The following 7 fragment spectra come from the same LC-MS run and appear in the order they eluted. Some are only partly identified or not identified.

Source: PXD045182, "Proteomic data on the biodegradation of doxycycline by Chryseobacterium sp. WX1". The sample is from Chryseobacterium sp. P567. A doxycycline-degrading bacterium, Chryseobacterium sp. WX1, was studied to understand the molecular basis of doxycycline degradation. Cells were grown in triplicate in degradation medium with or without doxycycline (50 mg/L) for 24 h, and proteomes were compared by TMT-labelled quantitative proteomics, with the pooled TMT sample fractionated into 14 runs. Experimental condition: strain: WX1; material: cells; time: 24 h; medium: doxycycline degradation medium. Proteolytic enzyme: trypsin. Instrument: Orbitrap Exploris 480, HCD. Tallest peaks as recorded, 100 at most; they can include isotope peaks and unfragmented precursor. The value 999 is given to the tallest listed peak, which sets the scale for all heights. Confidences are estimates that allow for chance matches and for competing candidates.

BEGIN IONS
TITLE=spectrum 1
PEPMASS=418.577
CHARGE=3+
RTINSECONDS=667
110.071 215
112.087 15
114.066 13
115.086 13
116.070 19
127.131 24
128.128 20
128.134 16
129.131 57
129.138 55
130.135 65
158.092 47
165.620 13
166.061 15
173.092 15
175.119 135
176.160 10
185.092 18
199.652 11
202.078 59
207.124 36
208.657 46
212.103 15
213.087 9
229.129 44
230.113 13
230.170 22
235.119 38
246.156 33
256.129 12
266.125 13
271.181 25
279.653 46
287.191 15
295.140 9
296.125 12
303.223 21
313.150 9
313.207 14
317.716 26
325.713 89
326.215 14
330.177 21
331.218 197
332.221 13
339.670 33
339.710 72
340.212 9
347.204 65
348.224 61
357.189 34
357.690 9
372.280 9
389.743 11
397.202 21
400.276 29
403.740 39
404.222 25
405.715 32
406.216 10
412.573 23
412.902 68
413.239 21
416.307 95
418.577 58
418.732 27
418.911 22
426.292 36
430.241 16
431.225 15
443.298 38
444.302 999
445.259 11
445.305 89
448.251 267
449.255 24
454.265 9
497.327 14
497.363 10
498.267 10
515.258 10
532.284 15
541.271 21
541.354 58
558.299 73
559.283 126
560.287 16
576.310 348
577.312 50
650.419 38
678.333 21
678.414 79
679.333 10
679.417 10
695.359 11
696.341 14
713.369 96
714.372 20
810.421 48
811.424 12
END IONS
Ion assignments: 175.119: y1, 246.156: y2, 347.204: y3, 448.251: y4, 576.310: y5, 713.369: y6, 357.189: y6^2, 810.421: y7, 405.715: y7^2, 331.218: b1, 444.302: b2, 541.354: b3, 678.414: b4, 339.710: b4^2, 403.740: b5^2, 454.265: b6^2, 158.092: y1-NH3, 229.129: y2-NH3, 330.177: y3-NH3, 430.241: y4-H2O, 431.225: y4-NH3, 558.299: y5-H2O, 559.283: y5-NH3, 279.653: y5-H2O^2, 695.359: y6-H2O, 696.341: y6-NH3, 397.202: y7-NH3^2, 426.292: b2-H2O, 445.259: b6-H2O^2, 303.223: a1, 416.307: a2, 650.419: a4, 412.573: parent-H2O^3, 412.902: parent-NH3^3, 418.577: parent^3, 173.092: int TA, 207.124: int PH-CO, 212.103: int QT-H2O, 230.113: int QT, 235.119: int PH, 266.125: int HQ, 110.071: Imm-H, 112.087: Imm-R-NH3, 230.170: tag ion, 127.131: reporter, 128.128: reporter, 128.134: reporter, 129.131: reporter, 129.138: reporter, 130.135: reporter, 332.221: b1 isotope, 340.212: b4^2 isotope, 357.690: y6^2 isotope, 406.216: y7^2 isotope, 413.239: parent-NH3^3 isotope, 418.911: parent^3 isotope, 445.305: b2 isotope, 449.255: y4 isotope, 560.287: y5-NH3 isotope, 577.312: y5 isotope, 679.417: b4 isotope, 714.372: y6 isotope, 811.424: y7 isotope
Leading candidate: (+229.16)-TIPHQTTAR
Posterior probability: 0.99
Monoisotopic mass: 1252.7091 Da
Intensity explained: 84%

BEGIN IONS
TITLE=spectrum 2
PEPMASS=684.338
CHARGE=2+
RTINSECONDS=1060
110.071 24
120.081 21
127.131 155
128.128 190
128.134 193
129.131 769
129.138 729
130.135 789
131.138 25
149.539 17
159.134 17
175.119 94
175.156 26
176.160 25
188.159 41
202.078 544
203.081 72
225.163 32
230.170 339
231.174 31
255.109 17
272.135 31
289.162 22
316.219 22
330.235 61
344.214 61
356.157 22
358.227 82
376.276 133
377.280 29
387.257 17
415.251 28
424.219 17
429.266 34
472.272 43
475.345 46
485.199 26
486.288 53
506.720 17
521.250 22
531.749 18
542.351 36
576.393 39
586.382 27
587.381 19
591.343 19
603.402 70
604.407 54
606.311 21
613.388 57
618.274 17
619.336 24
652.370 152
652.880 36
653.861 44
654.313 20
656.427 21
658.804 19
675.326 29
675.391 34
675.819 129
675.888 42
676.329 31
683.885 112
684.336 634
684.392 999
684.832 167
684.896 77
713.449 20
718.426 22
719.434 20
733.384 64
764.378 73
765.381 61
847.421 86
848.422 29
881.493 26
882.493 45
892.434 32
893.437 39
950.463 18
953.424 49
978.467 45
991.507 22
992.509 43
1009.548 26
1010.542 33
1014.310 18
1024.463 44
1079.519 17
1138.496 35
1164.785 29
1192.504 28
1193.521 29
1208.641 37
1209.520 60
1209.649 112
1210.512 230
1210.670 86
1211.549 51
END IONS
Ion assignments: 175.119: y1, 289.162: y2, 521.250: y4, 953.424: y8, 1024.463: y9, 344.214: b1, 415.251: b2, 472.272: b3, 619.336: b4, 733.384: b5, 847.421: b6, 978.467: b7, 1079.519: b8, 272.135: y2-NH3, 618.274: y5-NH3, 316.219: a1, 387.257: a2, 591.343: a4, 675.326: parent-H2O^2, 675.819: parent-NH3^2, 684.336: parent^2, 120.081: Imm-F, 230.170: tag ion, 127.131: reporter, 128.128: reporter, 128.134: reporter, 129.131: reporter, 129.138: reporter, 130.135: reporter, 131.138: reporter, 231.174: tag ion isotope, 684.832: parent^2 isotope, 848.422: b6 isotope
Leading candidate: (+229.16)-NAGFNNMTNR
Posterior probability: 0.99
Monoisotopic mass: 1366.6615 Da
Intensity explained: 53%

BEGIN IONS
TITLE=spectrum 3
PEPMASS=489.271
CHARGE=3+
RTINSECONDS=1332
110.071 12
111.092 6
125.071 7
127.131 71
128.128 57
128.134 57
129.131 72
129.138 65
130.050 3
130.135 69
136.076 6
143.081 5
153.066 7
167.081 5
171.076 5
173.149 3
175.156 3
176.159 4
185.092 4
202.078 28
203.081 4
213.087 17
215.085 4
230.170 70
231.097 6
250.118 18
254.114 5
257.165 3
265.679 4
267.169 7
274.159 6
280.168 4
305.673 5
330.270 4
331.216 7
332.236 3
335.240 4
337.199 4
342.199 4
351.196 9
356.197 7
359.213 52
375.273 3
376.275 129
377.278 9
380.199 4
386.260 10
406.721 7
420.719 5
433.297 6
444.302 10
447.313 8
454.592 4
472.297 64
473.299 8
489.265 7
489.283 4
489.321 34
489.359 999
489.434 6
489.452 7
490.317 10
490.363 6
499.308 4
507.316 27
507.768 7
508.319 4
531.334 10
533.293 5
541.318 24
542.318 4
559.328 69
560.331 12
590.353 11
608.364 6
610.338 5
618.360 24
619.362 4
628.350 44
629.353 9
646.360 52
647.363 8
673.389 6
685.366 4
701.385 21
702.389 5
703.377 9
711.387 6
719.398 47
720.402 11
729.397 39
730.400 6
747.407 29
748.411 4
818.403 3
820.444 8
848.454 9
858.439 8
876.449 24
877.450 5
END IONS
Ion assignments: 376.275: y1, 507.316: y2, 608.364: y3, 719.398: y4, 820.444: y5, 359.213: b1, 472.297: b2, 559.328: b3, 646.360: b4, 747.407: b5, 858.439: b6, 590.353: y3-H2O, 701.385: y4-H2O, 351.196: y4-H2O^2, 541.318: b3-H2O, 628.350: b4-H2O, 729.397: b5-H2O, 331.216: a1, 444.302: a2, 531.334: a3, 185.092: int TE(-18.01)-CO, 213.087: int TE(-18.01), 230.170: tag ion, 127.131: reporter, 128.128: reporter, 128.134: reporter, 129.131: reporter, 129.138: reporter, 130.135: reporter, 377.278: y1 isotope, 473.299: b2 isotope, 508.319: y2 isotope, 542.318: b3-H2O isotope, 560.331: b3 isotope, 629.353: b4-H2O isotope, 647.363: b4 isotope, 702.389: y4-H2O isotope, 720.402: y4 isotope, 730.400: b5-H2O isotope, 748.411: b5 isotope
Leading candidate: (+229.16)-ELSSTE(-18.01)TMK(+229.16)
Posterior probability: 0.60
Competing matches: (+229.16)-ELSSTET(-18.01)MK(+229.16) - 0.25; (+229.16)-ELSST(-18.01)ETMK(+229.16) - 0.05
Localization is not certain.
Protein: DNA-directed RNA polymerase subunit beta' (rpoC, A0A1Z3W9B4)
Protein positions: 530-538

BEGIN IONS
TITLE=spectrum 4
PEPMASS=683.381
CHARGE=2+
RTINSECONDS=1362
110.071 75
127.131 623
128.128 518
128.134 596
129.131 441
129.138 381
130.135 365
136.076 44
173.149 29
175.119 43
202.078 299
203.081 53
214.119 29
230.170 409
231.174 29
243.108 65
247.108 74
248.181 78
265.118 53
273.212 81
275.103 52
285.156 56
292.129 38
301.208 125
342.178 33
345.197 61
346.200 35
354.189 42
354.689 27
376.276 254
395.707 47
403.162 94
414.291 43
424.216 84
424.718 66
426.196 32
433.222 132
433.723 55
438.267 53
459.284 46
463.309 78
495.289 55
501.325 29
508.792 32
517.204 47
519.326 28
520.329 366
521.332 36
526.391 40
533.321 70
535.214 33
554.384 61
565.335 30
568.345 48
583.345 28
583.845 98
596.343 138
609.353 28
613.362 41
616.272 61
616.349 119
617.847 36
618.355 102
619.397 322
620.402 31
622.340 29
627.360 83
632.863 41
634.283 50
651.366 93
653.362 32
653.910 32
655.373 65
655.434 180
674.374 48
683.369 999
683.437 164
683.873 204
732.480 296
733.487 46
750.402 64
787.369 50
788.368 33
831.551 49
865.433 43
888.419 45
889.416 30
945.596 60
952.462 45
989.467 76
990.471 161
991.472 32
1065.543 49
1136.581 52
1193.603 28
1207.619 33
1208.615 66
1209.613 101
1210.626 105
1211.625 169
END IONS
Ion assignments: 376.276: y1, 463.309: y2, 520.329: y3, 619.397: y4, 732.480: y5, 831.551: y6, 945.596: y7, 535.214: b4, 634.283: b5, 275.103: b2-H2O, 403.162: b3-H2O, 517.204: b4-H2O, 616.272: b5-H2O, 265.118: a2, 674.374: parent-H2O^2, 342.178: int QNV, 136.076: Imm-Y, 230.170: tag ion, 127.131: reporter, 128.128: reporter, 128.134: reporter, 129.131: reporter, 129.138: reporter, 130.135: reporter, 231.174: tag ion isotope, 521.332: y3 isotope, 620.402: y4 isotope, 733.487: y5 isotope
Leading candidate: EYQNVIVGSK(+229.16)
Posterior probability: 0.99
Monoisotopic mass: 1364.7503 Da
Intensity explained: 48%

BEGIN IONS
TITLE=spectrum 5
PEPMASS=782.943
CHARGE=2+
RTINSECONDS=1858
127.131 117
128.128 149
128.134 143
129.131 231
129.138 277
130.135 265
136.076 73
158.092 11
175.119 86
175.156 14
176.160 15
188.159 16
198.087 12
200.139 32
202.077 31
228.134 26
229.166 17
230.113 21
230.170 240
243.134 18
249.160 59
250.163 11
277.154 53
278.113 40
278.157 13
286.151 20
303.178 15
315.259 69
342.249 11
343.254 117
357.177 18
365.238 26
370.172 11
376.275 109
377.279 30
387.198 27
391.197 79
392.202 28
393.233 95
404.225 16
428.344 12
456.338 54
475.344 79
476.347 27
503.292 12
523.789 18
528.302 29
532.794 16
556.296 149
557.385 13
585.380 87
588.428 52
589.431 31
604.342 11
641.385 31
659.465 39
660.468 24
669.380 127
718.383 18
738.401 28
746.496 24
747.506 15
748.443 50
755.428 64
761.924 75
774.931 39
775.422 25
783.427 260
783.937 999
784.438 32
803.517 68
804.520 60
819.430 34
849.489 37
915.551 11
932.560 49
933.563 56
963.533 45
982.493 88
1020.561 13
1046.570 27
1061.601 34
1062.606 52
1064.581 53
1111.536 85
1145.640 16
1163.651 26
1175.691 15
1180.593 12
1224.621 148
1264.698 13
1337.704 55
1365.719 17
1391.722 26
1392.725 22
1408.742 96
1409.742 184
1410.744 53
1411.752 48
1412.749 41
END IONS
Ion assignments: 376.275: y1, 475.344: y2, 588.428: y3, 659.465: y4, 746.496: y5, 803.517: y6, 932.560: y7, 1061.601: y8, 277.154: b2, 391.197: b3, 249.160: a2, 136.076: Imm-Y, 230.170: tag ion, 127.131: reporter, 128.128: reporter, 128.134: reporter, 129.131: reporter, 129.138: reporter, 130.135: reporter, 250.163: a2 isotope, 278.157: b2 isotope, 377.279: y1 isotope, 392.202: b3 isotope, 476.347: y2 isotope, 589.431: y3 isotope, 660.468: y4 isotope, 804.520: y6 isotope, 933.563: y7 isotope
Leading candidate: IYNLEEGSALVK(+229.16)
Posterior probability: 0.99
Monoisotopic mass: 1563.8711 Da
Intensity explained: 37%

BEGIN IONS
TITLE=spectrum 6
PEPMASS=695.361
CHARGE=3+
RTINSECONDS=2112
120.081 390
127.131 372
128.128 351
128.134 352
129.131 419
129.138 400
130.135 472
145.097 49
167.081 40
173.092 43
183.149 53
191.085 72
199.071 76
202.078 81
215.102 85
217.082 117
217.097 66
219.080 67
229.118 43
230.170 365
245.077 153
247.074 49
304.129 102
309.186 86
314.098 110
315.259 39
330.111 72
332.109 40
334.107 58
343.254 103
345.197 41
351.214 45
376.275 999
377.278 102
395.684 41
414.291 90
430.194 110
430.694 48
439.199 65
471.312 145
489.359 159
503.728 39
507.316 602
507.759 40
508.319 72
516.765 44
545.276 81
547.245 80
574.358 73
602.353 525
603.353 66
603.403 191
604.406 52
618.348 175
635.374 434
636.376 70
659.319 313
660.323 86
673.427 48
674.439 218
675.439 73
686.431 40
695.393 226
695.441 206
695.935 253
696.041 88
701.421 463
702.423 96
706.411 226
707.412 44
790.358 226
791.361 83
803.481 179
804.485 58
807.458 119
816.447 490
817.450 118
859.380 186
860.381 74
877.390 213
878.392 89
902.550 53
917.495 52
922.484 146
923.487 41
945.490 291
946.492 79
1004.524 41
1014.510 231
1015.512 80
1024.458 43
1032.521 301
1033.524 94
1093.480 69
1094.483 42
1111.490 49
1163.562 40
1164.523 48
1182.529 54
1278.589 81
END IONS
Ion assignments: 376.275: y1, 489.359: y2, 603.403: y3, 674.439: y4, 803.481: y5, 902.550: y6, 345.197: b1, 545.276: b3, 659.319: b4, 790.358: b5, 877.390: b6, 1024.458: b7, 1111.490: b8, 1182.529: b9, 859.380: b6-H2O, 1093.480: b8-H2O, 1164.523: b9-H2O, 120.081: Imm-F, 230.170: tag ion, 127.131: reporter, 128.128: reporter, 128.134: reporter, 129.131: reporter, 129.138: reporter, 130.135: reporter, 377.278: y1 isotope, 604.406: y3 isotope, 660.323: b4 isotope, 675.439: y4 isotope, 791.361: b5 isotope, 804.485: y5 isotope, 860.381: b6-H2O isotope, 878.392: b6 isotope, 1094.483: b8-H2O isotope
Leading candidate: (+229.16)-N(+0.98)AENMSFSAVEANIK(+229.16)
Posterior probability: 0.99
Monoisotopic mass: 2083.0662 Da
Intensity explained: 46%
Protein: Dihydrolipoyllysine-residue succinyltransferase component of 2-oxoglutarate dehydrogenase complex (odhB, A0AAD1DU83)
Protein positions: 291-305

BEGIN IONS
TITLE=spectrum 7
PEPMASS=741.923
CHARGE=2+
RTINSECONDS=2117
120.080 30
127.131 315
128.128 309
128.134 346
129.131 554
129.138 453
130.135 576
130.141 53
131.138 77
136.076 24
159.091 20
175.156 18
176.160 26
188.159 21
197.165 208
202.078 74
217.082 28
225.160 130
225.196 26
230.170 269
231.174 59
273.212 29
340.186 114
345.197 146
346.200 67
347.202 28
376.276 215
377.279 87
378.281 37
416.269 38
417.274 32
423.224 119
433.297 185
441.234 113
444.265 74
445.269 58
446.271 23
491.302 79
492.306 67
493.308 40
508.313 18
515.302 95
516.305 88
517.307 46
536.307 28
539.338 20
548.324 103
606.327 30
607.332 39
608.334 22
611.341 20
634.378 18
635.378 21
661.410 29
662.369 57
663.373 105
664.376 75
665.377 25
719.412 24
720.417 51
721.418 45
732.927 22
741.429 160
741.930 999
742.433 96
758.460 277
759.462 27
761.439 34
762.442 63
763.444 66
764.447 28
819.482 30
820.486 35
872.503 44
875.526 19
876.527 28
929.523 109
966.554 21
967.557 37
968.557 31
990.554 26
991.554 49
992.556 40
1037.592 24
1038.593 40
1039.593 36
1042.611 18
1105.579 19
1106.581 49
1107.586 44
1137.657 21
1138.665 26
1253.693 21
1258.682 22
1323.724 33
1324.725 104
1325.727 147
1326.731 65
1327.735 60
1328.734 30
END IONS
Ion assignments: 376.276: y1, 491.302: y2, 606.327: y3, 719.412: y4, 345.197: b1, 444.265: b2, 515.302: b3, 662.369: b4, 761.439: b5, 416.269: a2, 634.378: a4, 120.080: Imm-F, 230.170: tag ion, 127.131: reporter, 128.128: reporter, 128.134: reporter, 129.131: reporter, 129.138: reporter, 130.135: reporter, 130.141: reporter, 131.138: reporter, 231.174: tag ion isotope, 346.200: b1 isotope, 347.202: b1 2nd isotope, 377.279: y1 isotope, 378.281: y1 2nd isotope, 516.305: b3 isotope, 517.307: b3 2nd isotope, 607.332: y3 isotope, 608.334: y3 2nd isotope, 635.378: a4 isotope, 663.373: b4 isotope, 664.376: b4 2nd isotope, 665.377: b4 3rd isotope, 720.417: y4 isotope, 721.418: y4 2nd isotope, 762.442: b5 isotope, 763.444: b5 2nd isotope, 764.447: b5 3rd isotope
Leading candidate: (+229.16)-DVAFVIDDK(+229.16) via the M+3 peak
Posterior probability: 0.90
Monoisotopic mass: 1478.8386 Da
Intensity explained: 52%